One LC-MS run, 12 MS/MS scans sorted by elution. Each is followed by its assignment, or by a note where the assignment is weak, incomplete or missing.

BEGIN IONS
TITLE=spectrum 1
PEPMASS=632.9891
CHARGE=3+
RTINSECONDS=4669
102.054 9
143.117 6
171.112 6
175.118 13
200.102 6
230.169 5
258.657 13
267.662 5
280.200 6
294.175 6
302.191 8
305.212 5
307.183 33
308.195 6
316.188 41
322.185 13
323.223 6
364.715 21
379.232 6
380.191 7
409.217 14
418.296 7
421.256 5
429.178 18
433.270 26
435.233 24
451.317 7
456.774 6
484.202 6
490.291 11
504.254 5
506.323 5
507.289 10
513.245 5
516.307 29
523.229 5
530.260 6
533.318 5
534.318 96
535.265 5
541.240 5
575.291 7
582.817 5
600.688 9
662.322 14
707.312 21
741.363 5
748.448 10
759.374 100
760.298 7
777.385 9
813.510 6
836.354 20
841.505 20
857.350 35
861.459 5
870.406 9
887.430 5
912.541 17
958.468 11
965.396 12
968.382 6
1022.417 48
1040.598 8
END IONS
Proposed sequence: (tmtpro)-QTPPLAQPSAS(ph)PYR (secure, 98%)
Formula: C75[13C]7H131N20[15N]2O27P; Calculated monoisotopic mass: 1895.9467 Da; Bonds covered: 8 of 13
Interpreted peaks: [(759.374, "y7-H3PO4+"), (534.318, "b2+"), (857.350, "y7+"), (516.307, "b2-H2O+"), (433.270, "b1+"), (435.233, "y3+"), (841.505, "b5+"), (429.178, "y7++"), (912.541, "b6+"), (662.322, "y6-H3PO4+"), (175.118, "y1+"), (958.468, "y9-H3PO4+"), (507.289, "int. PPLAQ"), (1040.598, "b7+"), (760.298, "y6+"), (575.291, "y5-H3PO4+"), (380.191, "y7-H3PO4++"), (308.195, "int. PPL"), (379.232, "int. PPLA"), (968.382, "y8-NH3+"), (813.510, "a5+"), (200.102, "int. AQ"), (484.202, "y8-H2O++"), (305.212, "intact tag"), (506.323, "a2+"), (504.254, "y4-H3PO4+"), (887.430, "y8-H3PO4+")]

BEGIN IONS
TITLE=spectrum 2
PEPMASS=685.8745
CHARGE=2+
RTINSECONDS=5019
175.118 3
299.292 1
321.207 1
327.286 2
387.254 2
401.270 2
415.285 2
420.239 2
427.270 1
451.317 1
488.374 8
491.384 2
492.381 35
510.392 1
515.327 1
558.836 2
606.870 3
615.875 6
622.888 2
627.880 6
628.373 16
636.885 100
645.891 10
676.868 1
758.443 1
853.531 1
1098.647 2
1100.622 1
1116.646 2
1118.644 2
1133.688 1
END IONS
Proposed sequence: (tmtpro)-DRLS(ph)QVLR (uncertain, 40%)
Interpreted peaks: [(636.885, "parent-H3PO4++"), (175.118, "y1+"), (420.239, "b1+"), (1098.647, "b7-H3PO4+"), (853.531, "y7-H3PO4+"), (758.443, "b4-H3PO4+"), (676.868, "parent-H2O++"), (427.270, "y7-H3PO4++"), (515.327, "y4+")]

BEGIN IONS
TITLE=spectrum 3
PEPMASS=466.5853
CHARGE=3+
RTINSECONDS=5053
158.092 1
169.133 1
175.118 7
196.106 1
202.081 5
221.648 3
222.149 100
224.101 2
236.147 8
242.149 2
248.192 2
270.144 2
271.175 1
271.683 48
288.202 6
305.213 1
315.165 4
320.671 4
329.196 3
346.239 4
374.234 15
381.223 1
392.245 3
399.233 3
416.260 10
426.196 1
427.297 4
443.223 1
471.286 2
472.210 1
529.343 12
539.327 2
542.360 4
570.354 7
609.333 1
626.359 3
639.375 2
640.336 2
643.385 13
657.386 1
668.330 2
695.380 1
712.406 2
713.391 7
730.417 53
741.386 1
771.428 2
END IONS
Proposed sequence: (tmtpro)-S(ph)PVSNLQLR (secure, 99%)
Formula: C51[13C]7H102N15[15N]2O20P; Calculated monoisotopic mass: 1396.7400 Da; Bonds covered: 7 of 8
Interpreted peaks: [(730.417, "y6+"), (643.385, "y5+"), (529.343, "y4+"), (416.260, "y3+"), (570.354, "b3-H3PO4+"), (713.391, "y6-NH3+"), (175.118, "y1+"), (288.202, "y2+"), (315.165, "int. SNL"), (626.359, "y5-NH3+"), (399.233, "y3-NH3+"), (668.330, "b3+"), (471.286, "b2-H3PO4+"), (640.336, "a3+"), (712.406, "y6-H2O+"), (771.428, "b5-H3PO4+"), (472.210, "b1+"), (158.092, "y1-NH3+"), (305.213, "intact tag"), (443.223, "int. SNLQ"), (271.175, "y2-NH3+"), (657.386, "b4-H3PO4+")]

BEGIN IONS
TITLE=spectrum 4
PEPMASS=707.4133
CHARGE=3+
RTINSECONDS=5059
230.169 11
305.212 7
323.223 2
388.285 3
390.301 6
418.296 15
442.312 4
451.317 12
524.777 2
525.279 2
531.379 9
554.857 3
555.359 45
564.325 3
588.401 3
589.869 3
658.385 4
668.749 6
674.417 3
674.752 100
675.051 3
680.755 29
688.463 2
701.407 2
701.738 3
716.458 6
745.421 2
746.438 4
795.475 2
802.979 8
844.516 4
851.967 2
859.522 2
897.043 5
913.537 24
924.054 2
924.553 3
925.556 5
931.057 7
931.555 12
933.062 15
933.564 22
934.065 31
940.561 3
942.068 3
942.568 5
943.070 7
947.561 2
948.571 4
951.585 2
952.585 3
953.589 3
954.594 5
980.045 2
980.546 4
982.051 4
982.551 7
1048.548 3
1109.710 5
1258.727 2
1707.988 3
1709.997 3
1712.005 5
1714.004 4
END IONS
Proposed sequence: (tmtpro)-ILGQQS(ph)PEK(tmtpro)K(tmtpro) (secure, 99%)
Formula: C73[13C]21H162N17[15N]6O28P; Calculated monoisotopic mass: 2119.2224 Da; Bonds covered: 8 of 9
Interpreted peaks: [(674.752, "parent-H3PO4+++"), (555.359, "y4++"), (913.537, "b6-H3PO4+"), (418.296, "b1+"), (451.317, "y1+"), (531.379, "b2+"), (802.979, "y9-H3PO4++"), (305.212, "intact tag"), (390.301, "a1+"), (716.458, "b4+"), (1109.710, "y4+"), (844.516, "b5+"), (746.438, "y8-H3PO4++"), (442.312, "y2++"), (589.869, "y5-H3PO4++"), (588.401, "b3+"), (701.738, "parent-NH3+++"), (851.967, "y9++"), (688.463, "a4+"), (701.407, "parent-H2O+++")]

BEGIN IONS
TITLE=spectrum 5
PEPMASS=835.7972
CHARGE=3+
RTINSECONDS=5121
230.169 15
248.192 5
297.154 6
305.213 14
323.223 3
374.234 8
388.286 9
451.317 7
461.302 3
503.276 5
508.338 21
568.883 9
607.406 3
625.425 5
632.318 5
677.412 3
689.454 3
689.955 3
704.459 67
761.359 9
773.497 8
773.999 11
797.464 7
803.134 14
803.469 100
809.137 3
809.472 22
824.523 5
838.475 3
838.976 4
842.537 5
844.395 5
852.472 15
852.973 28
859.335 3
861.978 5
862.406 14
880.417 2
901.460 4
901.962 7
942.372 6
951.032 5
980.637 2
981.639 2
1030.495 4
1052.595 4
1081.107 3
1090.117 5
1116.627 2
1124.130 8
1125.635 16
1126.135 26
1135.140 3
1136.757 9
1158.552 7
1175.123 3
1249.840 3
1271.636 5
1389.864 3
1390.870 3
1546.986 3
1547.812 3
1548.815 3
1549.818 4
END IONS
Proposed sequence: (tmtpro)-S(ph)EEETPAQIK(tmtpro)PVGK(tmtpro) (secure, 99%)
Formula: C89[13C]21H185N20[15N]6O36P; Calculated monoisotopic mass: 2504.3709 Da; Bonds covered: 9 of 13
Interpreted peaks: [(704.459, "y4+"), (852.973, "b10-H3PO4++ M+1"), (508.338, "y2+"), (852.472, "b10-H3PO4++"), (803.134, "parent-H3PO4+++"), (305.213, "intact tag"), (862.406, "b5-H3PO4+"), (773.999, "y9++ M+1"), (1136.757, "y5+"), (568.883, "y5++"), (761.359, "b4-H3PO4+"), (773.497, "y9++"), (451.317, "y1+"), (901.962, "b10++ M+1"), (1158.552, "b8-H3PO4+"), (297.154, "int. PAQ"), (942.372, "b5-H2O+"), (1271.636, "b9-H3PO4+"), (503.276, "b2-H3PO4+"), (842.537, "int. PAQIK(tmtpro)"), (625.425, "y6++"), (632.318, "b3-H3PO4+"), (1030.495, "b7-H3PO4+"), (901.460, "b10++"), (607.406, "y3+"), (859.335, "b4+"), (689.955, "y7++ M+1"), (1249.840, "y6+"), (689.454, "y7++")]

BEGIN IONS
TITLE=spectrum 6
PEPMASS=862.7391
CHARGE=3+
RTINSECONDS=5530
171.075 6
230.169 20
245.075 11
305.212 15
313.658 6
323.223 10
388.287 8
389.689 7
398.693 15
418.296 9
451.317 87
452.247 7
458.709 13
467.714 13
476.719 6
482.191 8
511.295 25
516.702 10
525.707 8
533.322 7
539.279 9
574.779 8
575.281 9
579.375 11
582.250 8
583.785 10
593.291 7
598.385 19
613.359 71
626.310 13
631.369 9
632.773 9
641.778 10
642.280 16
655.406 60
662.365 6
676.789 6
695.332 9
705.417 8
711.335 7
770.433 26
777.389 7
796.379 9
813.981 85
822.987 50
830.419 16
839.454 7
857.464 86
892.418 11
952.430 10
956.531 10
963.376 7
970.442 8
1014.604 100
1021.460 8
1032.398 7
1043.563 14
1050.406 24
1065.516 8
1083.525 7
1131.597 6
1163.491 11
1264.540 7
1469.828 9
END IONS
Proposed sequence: (tmtpro)-M(ox)SSS(ph)TSSLTSSSSVSDGFK(tmtpro) (favoured, 80%); else (tmtpro)-M(ox)SSST(ph)SSLTSSSSVSDGFK(tmtpro) (outside chance, 15%)
Interpreted peaks (best match): [(451.317, "y1+"), (857.464, "y5+"), (655.406, "y3+"), (770.433, "y4+"), (1050.406, "b7-H2O+"), (598.385, "y2+"), (305.212, "intact tag"), (1043.563, "y7+"), (626.310, "b3+"), (1163.491, "b8-H2O+"), (956.531, "y6+"), (539.279, "b2+"), (796.379, "b5-H3PO4+"), (695.332, "b4-H3PO4+"), (970.442, "b7-H3PO4+"), (452.247, "b1+"), (963.376, "b6-H2O+"), (1264.540, "b9-H2O+"), (839.454, "y5-H2O+"), (1083.525, "b8-H3PO4+")]

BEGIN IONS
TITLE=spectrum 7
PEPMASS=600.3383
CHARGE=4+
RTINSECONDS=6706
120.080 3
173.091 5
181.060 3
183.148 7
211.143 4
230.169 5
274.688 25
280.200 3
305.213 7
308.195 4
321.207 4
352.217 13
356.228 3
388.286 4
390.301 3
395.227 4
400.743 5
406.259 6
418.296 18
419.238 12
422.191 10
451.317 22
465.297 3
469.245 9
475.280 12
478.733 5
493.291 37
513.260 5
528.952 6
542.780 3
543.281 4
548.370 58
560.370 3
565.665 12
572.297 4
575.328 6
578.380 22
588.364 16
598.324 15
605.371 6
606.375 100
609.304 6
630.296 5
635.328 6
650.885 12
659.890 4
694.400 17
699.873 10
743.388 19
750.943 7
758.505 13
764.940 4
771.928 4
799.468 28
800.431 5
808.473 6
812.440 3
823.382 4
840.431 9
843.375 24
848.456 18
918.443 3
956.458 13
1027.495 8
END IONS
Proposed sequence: (tmtpro)-TSLPPISPGRYS(ph)PIPK(tmtpro) (probable, 90%); else (tmtpro)-TSLPPIS(ph)PGRYSPIPK(tmtpro) (outside chance, 5%)
Formula: C95[13C]14H179N22[15N]4O31P; Calculated monoisotopic mass: 2397.3318 Da; Bonds covered: 9 of 15
Interpreted peaks (best match): [(606.375, "b3+"), (548.370, "y2+"), (493.291, "b2+"), (799.468, "y12-H3PO4++"), (274.688, "y2++"), (451.317, "y1+"), (578.380, "a3+"), (743.388, "y10++"), (848.456, "y12++"), (694.400, "y10-H3PO4++"), (588.364, "b3-H2O+"), (598.324, "y13+++"), (758.505, "y4+"), (475.280, "b2-H2O+"), (650.885, "y9-H3PO4++"), (699.873, "y9++"), (183.148, "int. LP-CO"), (750.943, "y11-H3PO4++"), (305.213, "intact tag"), (406.259, "b1+"), (395.227, "int. SLPP"), (771.928, "b12-H3PO4++"), (211.143, "int. LP"), (308.195, "int. LPP"), (465.297, "a2+")]

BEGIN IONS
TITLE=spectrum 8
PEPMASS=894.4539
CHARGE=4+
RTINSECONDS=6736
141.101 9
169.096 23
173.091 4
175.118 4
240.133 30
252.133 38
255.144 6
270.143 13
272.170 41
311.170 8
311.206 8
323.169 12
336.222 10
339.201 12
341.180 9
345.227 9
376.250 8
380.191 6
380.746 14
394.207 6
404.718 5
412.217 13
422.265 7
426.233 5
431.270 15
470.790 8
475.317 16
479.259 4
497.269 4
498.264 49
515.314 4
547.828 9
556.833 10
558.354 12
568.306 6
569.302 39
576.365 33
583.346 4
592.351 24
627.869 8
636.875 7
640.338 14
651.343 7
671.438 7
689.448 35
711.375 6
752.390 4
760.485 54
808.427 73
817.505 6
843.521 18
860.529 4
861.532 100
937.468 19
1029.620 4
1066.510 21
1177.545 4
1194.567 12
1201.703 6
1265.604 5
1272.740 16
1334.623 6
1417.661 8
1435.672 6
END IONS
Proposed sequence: (tmtpro)-AVTIATPATAAPAAVSAATTTS(ph)AQEEPAAAPEPR (favoured, 80%); else (tmtpro)-AVTIATPATAAPAAVS(ph)AATTTSAQEEPAAAPEPR (outside chance, 5%); else (tmtpro)-AVTIATPATAAPAAVSAATTT(ph)SAQEEPAAAPEPR (outside chance, 5%)
Interpreted peaks (best match): [(861.532, "b6+"), (808.427, "y8+"), (760.485, "b5+"), (498.264, "y4+"), (272.170, "y2+"), (569.302, "y5+"), (252.133, "int. ATP-H2O"), (689.448, "b4+"), (576.365, "b3+"), (240.133, "int. AAP"), (169.096, "int. PA"), (1066.510, "y10+"), (937.468, "y9+"), (843.521, "b6-H2O+"), (475.317, "b2+"), (1272.740, "b11+"), (640.338, "y6+"), (412.217, "int. PATAA"), (270.143, "int. ATP"), (558.354, "b3-H2O+"), (339.201, "int. PAAV"), (1194.567, "y11+"), (341.180, "int. ATPA"), (141.101, "int. PA-CO"), (376.250, "b1+"), (311.170, "int. AAPA"), (671.438, "b4-H2O+"), (1334.623, "y13-H3PO4+"), (1435.672, "y14-H3PO4+"), (711.375, "y7+"), (1201.703, "b10+"), (255.144, "y2-NH3+"), (404.718, "y8++"), (1265.604, "y12+"), (426.233, "int. PAAVS"), (173.091, "int. AT"), (497.269, "int. PAAVSA"), (1029.620, "b8+"), (175.118, "y1+"), (1177.545, "y11-NH3+")]

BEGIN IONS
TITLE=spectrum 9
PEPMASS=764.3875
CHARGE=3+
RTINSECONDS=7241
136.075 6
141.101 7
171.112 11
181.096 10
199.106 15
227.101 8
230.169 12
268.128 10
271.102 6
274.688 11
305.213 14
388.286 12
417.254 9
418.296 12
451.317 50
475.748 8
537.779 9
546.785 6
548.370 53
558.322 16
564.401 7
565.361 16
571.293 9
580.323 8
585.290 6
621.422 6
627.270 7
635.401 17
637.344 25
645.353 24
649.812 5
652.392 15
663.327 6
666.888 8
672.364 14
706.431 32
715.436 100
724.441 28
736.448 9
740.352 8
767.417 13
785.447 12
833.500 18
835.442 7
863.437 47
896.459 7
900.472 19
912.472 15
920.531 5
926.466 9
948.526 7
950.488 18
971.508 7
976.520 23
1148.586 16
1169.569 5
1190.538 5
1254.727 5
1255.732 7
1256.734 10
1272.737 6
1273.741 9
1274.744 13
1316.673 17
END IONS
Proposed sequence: (tmtpro)-VRRHS(ph)S(ph)PSSPTSPK(tmtpro) (outside chance, 25%); else (tmtpro)-VRRHSS(ph)PS(ph)SPTSPK(tmtpro) (outside chance, 20%); else (tmtpro)-VRRHSS(ph)PSS(ph)PTSPK(tmtpro) (outside chance, 15%); else (tmtpro)-VRRHSSPS(ph)S(ph)PTSPK(tmtpro) (outside chance, 10%)
Interpreted peaks (best match): [(548.370, "y2+"), (451.317, "y1+"), (833.500, "y5+"), (635.401, "y3+"), (305.213, "intact tag"), (274.688, "y2++"), (736.448, "y4+"), (417.254, "y5++"), (920.531, "y6+")]

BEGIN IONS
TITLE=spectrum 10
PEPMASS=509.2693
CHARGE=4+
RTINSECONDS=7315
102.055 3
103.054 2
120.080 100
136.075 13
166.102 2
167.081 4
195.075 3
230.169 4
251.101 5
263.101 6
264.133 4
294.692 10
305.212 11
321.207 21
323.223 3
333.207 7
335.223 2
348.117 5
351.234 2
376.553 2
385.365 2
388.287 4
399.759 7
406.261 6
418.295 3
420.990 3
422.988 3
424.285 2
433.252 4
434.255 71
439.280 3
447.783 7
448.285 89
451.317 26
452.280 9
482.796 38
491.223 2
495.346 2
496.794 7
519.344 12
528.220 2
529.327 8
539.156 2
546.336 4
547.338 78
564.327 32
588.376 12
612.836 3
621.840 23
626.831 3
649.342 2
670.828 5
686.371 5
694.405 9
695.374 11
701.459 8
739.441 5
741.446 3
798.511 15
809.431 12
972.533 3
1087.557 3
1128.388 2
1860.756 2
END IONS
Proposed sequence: (tmtpro)-ELFDYS(ph)PPLHK(tmtpro) (secure, 99%)
Formula: C80[13C]14H143N16[15N]4O27P; Calculated monoisotopic mass: 2033.0520 Da; Bonds covered: 9 of 10
Interpreted peaks: [(120.080, "F immonium"), (448.285, "y5++"), (547.338, "b2+"), (434.255, "b1+"), (482.796, "y6-H3PO4++"), (564.327, "y7-H3PO4++"), (451.317, "y1+"), (621.840, "y8-H3PO4++"), (798.511, "y4+"), (136.075, "Y immonium"), (809.431, "b4+"), (519.344, "a2+"), (588.376, "y2+"), (305.212, "intact tag"), (695.374, "y9-H3PO4++"), (294.692, "y2++"), (694.405, "b3+"), (529.327, "b2-H2O+"), (701.459, "y3+"), (399.759, "y4++"), (263.101, "int. FD"), (406.261, "a1+"), (670.828, "y8++"), (102.055, "E immonium"), (351.234, "y3++")]

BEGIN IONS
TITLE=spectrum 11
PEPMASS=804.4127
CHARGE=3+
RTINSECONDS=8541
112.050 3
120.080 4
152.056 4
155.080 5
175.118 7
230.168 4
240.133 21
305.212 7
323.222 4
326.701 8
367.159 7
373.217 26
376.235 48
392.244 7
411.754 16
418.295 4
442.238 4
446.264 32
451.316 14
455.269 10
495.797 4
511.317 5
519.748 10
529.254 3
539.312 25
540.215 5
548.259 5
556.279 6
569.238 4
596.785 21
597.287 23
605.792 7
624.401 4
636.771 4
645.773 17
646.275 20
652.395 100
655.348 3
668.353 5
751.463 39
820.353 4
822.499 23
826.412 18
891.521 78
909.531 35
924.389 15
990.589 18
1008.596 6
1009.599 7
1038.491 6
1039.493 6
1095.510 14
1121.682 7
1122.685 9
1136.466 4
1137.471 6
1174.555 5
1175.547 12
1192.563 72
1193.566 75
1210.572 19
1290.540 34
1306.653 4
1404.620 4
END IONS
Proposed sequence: (tmtpro)-SFLVASVLPGPDGNVNS(ph)PTR (secure, 99%)
Formula: C97[13C]7H169N26[15N]2O35P; Calculated monoisotopic mass: 2410.2218 Da; Bonds covered: 13 of 19
Interpreted peaks: [(652.395, "b3+"), (891.521, "b6-H2O+"), (1193.566, "y12-H3PO4+ M+1"), (1192.563, "y12-H3PO4+"), (751.463, "b4+"), (909.531, "b6+"), (1290.540, "y12+"), (373.217, "y3+"), (539.312, "b2+"), (822.499, "b5+"), (597.287, "y12-H3PO4++ M+1"), (596.785, "y12-H3PO4++"), (646.275, "y12++ M+1"), (990.589, "b7-H2O+"), (826.412, "y8-H3PO4+"), (645.773, "y12++"), (924.389, "y8+"), (1095.510, "y11-H3PO4+"), (519.748, "y10-H3PO4++"), (1122.685, "b8+ M+1"), (367.159, "int. PGPD"), (305.212, "intact tag"), (392.244, "b1+"), (175.118, "y1+"), (1121.682, "b8+"), (1009.599, "b7+ M+1"), (1008.596, "b7+"), (556.279, "y5-H3PO4+"), (1039.493, "y10-H3PO4+ M+1"), (1038.491, "y10-H3PO4+"), (1137.471, "y10+ M+1"), (155.080, "int. PG"), (548.259, "y11-H3PO4++"), (540.215, "y4+"), (511.317, "a2+"), (442.238, "y4-H3PO4+"), (624.401, "a3+"), (1136.466, "y10+"), (120.080, "F immonium"), (636.771, "y12-H2O++"), (655.348, "y6-H3PO4+")]

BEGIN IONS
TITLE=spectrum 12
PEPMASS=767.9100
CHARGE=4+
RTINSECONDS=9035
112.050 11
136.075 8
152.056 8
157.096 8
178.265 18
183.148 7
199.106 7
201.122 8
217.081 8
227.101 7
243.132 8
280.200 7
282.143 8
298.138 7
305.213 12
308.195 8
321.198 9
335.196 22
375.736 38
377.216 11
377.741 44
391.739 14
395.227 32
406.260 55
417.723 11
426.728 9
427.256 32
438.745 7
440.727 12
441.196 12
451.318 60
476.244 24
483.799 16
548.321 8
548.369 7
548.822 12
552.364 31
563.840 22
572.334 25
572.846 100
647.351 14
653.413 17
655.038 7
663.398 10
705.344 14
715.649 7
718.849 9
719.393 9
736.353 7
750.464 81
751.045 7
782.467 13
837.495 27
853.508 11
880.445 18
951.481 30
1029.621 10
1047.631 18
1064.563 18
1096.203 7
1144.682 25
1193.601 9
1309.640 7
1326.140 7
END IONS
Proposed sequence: (tmtpro)-TPS(ph)PLALEDTVELSSPPLSPTTK(tmtpro) (secure, 98%)
Formula: C121[13C]14H225N26[15N]4O47P; Calculated monoisotopic mass: 3067.6227 Da; Bonds covered: 12 of 22
Interpreted peaks: [(572.846, "y8++"), (750.464, "y4+"), (451.318, "y1+"), (406.260, "b1+"), (375.736, "y4++"), (395.227, "int. SPPL"), (552.364, "y2+"), (951.481, "b6+"), (837.495, "y5+"), (572.334, "b3-H3PO4+"), (1144.682, "y8+"), (563.840, "y8-H2O++"), (880.445, "b5+"), (1047.631, "y7+"), (1064.563, "b7+"), (653.413, "y3+"), (782.467, "b5-H3PO4+"), (305.213, "intact tag"), (853.508, "b6-H3PO4+"), (1029.621, "y7-H2O+"), (1193.601, "b8+"), (201.122, "int. TV"), (282.143, "int. SPP"), (243.132, "int. LE"), (308.195, "int. PPL"), (217.081, "int. DT"), (199.106, "int. PT")]

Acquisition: The sample: fraction: 1. Digestion protease: trypsin. Precursors were fragmented using HCD.